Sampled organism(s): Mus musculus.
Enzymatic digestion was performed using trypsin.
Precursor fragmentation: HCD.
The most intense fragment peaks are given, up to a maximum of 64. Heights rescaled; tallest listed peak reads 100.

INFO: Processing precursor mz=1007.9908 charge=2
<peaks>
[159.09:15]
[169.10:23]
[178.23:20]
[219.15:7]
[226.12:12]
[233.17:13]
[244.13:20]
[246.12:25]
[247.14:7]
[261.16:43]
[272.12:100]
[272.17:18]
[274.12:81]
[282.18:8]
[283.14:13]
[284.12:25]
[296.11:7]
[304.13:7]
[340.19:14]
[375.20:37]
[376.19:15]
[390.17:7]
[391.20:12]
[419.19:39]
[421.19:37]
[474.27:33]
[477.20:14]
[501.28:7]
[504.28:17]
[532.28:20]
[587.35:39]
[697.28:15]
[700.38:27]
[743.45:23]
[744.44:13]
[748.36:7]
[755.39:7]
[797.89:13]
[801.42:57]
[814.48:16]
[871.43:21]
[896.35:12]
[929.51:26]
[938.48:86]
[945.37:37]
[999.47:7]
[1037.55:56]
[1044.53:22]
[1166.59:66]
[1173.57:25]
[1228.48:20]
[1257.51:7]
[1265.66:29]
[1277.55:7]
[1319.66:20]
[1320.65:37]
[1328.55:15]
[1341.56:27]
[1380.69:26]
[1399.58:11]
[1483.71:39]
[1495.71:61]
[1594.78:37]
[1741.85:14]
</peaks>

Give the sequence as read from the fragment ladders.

The precursor at m/z 1007.9908, charge 2+, has a neutral mass of 2013.967 Da.

Reading the y ions from the C-terminus, with water plus a proton (19.018) as the start:
y2 261.16: +242.14 = possibly E + L/I, or K + N (order not shown)
y3 375.20: +114.04 = N
y4 474.27: +99.07 = V
y5 587.35: +113.08 = L/I
y? 743.45: +156.10 = possibly R, or G + V (order not shown)
y? 814.48: +71.03 = A
y? 929.51: +115.03 = a mass that would fit D
y? 1044.53: +115.02 = D
y? 1173.57: +129.04 = E
y? 1320.65: +147.08 = F
y? 1483.71: +163.06 = Y
Last y ion to whole peptide (MH+): 531.26 = a gap, not read here

Here is the b series, read from the N-terminus and starting from a proton (1.007):
b? 272.12: +271.11 = possibly D + R (order not shown)
b? 419.19: +147.07 = F
b? 532.28: +113.09 = L/I

The steps fix [gap 271.11]FLYFED[gap 115.03]A[gap 156.10]LVN[gap 242.14], where a mass stands for residues that they leave open. Leu and Ile weigh the same, so both are written L.

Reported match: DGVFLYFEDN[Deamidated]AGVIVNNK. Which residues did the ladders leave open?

271.11 = DGV (calculated 271.117)
115.03 = N[Deamidated] (calculated 115.027)
156.10 = GV (calculated 156.090)
242.14 = NK (calculated 242.138)
Its calculated mass is 2013.968 Da, and the precursor gives 2013.967.

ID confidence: 99%
Peak identities: a3 244.13, y2 261.16, b3 272.12, y3 375.20, a4 391.20, b4 419.19, y4 474.27, a5 504.28, b5 532.28, y5 587.35, y7 743.45, y8 814.48, y9 929.51, precursor-NH3++ 999.47, y10 1044.53, y11 1173.57, y12 1320.65, y13 1483.71